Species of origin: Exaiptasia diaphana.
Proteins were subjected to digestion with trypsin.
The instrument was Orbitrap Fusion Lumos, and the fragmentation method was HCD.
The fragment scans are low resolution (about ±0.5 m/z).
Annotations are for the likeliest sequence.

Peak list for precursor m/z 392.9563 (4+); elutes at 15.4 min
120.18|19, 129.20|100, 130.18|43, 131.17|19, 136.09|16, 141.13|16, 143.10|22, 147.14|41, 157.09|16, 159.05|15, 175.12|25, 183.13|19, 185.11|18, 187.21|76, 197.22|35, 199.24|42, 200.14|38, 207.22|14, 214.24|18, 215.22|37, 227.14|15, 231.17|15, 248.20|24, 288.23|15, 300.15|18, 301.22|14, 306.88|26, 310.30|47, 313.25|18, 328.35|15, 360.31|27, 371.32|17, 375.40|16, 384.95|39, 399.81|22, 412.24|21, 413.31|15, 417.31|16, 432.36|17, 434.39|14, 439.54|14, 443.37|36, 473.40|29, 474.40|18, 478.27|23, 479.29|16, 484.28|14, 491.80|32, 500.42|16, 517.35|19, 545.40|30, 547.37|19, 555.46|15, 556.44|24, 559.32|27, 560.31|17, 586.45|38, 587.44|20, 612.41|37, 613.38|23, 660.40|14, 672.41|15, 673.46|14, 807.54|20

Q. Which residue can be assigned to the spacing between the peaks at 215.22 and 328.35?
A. The match is leucine or isoleucine (L/I): gap 113.13, residue mass 113.08.

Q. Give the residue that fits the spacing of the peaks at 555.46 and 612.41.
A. The observed gap, 56.95, agrees with the residue mass of glycine (G), 57.02.

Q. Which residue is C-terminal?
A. Lysine, symbol K.

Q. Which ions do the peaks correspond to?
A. 129.20 -> y1-H2O+; 187.21 -> a2+; 310.30 -> b3-H2O+; 147.14 -> y1+; 215.22 -> b2+; 612.41 -> y5+; 443.37 -> y8++; 197.22 -> b2-H2O+; 399.81 -> y7++; 500.42 -> y9++; 328.35 -> b3+; 555.46 -> y4+

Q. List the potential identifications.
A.
#1 LTIIENSGEGHRDK, 99%

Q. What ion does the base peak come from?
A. m/z: 129.20 | Ion: y1-H2O+ | Description: the last residue (K), charge 1+ after loss of water

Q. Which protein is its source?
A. Uncharacterized protein (A0A913WWE5), residues 1563 to 1576.